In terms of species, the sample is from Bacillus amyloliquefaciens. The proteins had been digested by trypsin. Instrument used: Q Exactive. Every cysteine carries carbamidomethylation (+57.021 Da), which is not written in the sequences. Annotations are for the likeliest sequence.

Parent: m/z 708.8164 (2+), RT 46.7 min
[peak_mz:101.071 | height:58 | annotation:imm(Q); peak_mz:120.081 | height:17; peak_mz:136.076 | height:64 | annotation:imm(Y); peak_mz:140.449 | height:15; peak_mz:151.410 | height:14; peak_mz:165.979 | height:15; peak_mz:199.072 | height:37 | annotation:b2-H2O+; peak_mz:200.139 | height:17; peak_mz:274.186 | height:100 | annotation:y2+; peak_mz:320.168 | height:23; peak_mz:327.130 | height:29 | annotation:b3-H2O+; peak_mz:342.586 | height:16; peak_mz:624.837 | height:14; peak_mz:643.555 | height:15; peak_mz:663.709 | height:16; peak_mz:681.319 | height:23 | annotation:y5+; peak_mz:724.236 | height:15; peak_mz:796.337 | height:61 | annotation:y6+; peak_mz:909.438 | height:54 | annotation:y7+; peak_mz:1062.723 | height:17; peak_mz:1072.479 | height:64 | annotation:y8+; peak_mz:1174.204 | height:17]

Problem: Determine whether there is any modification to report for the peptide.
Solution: No, none to report.

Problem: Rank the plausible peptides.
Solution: DTQYIDYEDVR (0.99)